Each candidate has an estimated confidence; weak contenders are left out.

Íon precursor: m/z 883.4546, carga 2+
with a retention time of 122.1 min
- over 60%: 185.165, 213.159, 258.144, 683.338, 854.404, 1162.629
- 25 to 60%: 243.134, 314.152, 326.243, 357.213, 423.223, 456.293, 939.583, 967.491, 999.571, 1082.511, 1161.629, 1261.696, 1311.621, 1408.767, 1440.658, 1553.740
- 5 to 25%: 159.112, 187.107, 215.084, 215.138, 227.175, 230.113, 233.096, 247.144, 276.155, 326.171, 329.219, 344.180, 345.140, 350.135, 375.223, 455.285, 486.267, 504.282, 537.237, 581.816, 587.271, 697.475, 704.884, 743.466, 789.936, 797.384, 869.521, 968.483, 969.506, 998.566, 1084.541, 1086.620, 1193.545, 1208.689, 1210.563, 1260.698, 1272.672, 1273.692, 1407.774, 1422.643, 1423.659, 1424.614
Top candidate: VILETQDIGNPYFEK 99%
PTMs: none
Monoisotopic mass: 1764.8934 Da
Share of listed intensity explained: 55%
Bonds covered: 11 of 14
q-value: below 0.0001
Protein match: OmpA-like domain-containing protein (aq_182, O66568)
Taxon: Aquifex aeolicus
Observed mass: 1764.895 Da
Residues whose order the peaks leave open: V1-I2, P11-Y12, E14-K15
Assignments: 276.155 y2, 423.223 y3, 683.338 y5, 797.384 y6, 854.404 y7, 967.491 y8, 1082.511 y9, 1210.563 y10, 1311.621 y11, 1440.658 y12, 1553.740 y13, 213.159 b2, 326.243 b3, 455.285 b4, 258.144 y2-H2O, 1193.545 y10-NH3, 1422.643 y12-H2O, 185.165 a2, 215.138 int(LE-CO), 227.175 int(IL), 230.113 int(TQ), 243.134 int(LE), 326.171 int(LET-H2O), 344.180 int(LET), 345.140 int(TQD), 537.237 int(PYFE), 1423.659 y12-H2O M+1
Another precursor seems to contribute: SVAVFVYEGDLKPLAR [z=2] - 187.107 b2, 357.213 b4, 456.293 y4, 504.282 b5, 697.475 y6, 869.521 y8, 998.566 y9, 1161.629 y10, 1260.698 y11

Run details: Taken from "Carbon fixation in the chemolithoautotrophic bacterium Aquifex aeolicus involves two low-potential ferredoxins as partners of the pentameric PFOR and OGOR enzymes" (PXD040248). Sample species: Aquifex aeolicus. Sample details: strain: VF5; material: cells; medium: SME mineral medium with thiosulfate under H2/CO2; time: late exponential phase; extract: total protein extract (5% SDS), S-Trap digestion. The protein sample was treated with trypsin for digestion. Spectra were acquired by HCD fragmentation; the instrument was Q Exactive.